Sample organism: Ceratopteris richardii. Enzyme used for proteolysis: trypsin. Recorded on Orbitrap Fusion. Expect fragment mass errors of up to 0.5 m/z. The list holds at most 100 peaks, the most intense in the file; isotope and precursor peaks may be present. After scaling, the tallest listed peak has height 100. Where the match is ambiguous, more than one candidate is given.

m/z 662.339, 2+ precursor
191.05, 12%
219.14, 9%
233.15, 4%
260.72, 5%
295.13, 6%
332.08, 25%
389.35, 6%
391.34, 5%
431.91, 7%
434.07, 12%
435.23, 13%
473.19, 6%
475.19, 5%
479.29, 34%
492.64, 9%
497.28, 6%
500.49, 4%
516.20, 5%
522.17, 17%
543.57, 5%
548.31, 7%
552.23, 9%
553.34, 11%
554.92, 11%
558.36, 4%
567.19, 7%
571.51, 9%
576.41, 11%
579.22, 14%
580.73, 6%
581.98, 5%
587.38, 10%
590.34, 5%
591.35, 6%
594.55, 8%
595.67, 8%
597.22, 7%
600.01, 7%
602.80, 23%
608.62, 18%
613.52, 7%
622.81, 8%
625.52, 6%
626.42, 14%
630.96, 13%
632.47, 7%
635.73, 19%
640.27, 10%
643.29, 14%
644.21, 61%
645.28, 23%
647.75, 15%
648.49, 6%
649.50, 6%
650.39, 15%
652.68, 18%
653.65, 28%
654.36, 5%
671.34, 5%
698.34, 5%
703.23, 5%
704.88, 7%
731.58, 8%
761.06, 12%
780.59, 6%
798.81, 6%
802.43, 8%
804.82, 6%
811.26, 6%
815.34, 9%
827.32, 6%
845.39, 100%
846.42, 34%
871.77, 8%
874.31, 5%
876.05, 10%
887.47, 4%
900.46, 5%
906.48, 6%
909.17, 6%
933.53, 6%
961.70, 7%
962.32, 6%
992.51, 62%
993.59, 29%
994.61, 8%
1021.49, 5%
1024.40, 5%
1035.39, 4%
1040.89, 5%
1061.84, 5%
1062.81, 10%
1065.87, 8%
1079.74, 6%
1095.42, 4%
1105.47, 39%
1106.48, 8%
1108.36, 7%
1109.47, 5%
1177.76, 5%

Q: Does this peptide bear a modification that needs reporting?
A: The answer is no.

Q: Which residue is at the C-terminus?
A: K (lysine).

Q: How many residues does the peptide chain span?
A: 11 amino acid residues.

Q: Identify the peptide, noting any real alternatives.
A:
- SMLFPLLMEDK (confident)

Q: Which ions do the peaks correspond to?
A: 845.39 = y7; 992.51 = y8; 1105.47 = y9; 479.29 = b4; 846.42 = y7 isotope; 993.59 = y8 isotope; 332.08 = b3; 522.17 = y4; 191.05 = a2; 553.34 = y9 2+; 219.14 = b2; 1106.48 = y9 isotope; 802.43 = b7; 827.32 = y7-H2O; 933.53 = b8; 671.34 = b6-H2O